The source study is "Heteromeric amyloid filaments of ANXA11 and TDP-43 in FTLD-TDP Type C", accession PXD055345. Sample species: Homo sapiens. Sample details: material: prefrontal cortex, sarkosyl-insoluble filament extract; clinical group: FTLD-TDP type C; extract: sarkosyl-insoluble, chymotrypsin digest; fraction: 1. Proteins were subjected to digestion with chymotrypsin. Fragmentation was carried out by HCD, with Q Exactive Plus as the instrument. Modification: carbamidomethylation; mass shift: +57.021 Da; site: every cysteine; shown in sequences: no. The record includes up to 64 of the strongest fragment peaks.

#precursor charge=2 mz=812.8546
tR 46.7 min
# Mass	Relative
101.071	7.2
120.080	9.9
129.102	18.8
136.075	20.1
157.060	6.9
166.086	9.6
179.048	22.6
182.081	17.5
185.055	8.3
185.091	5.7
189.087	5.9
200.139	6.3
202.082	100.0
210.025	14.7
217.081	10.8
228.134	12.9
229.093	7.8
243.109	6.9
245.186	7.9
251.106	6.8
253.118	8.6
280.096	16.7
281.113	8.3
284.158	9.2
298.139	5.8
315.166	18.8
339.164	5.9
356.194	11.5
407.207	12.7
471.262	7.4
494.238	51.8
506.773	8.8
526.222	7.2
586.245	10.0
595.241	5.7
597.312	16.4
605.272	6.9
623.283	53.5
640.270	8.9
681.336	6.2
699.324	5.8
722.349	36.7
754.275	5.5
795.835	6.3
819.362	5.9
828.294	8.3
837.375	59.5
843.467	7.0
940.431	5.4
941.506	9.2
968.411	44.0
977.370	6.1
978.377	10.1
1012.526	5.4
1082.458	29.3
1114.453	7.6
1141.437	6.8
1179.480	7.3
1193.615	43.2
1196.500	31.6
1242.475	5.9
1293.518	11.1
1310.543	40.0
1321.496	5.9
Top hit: SNLNNNMDVESRTM
Estimated confidence: secure, 99%
Modified residues: none | Share of listed intensity explained: 60% | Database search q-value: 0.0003 | From protein: Protein transport protein Sec16A (SEC16A, O15027) | Position in protein: 1710-1723 | Species: Homo sapiens | Termini: one end was not made by the enzyme
Fragment ions:
mz,ion
202.082,b2+
837.375,y7+
623.283,y5+
494.238,y4+
968.411,y8+
1310.543,y11+
722.349,y6+
1196.500,y10+
1082.458,y9+
315.166,b3+
228.134,internal-NL
407.207,y3+
1293.518,y11-NH3+
217.081,internal-ES
640.270,b6-NH3+
185.055,b2-NH3+
229.093,internal-NN
1114.453,b10-NH3+
1179.480,y10-NH3+
526.222,b5-NH3+
605.272,y5-H2O+
251.106,y2+
200.139,internal-NL-CO
189.087,internal-ES-CO
819.362,y7-H2O+
298.139,b3-NH3+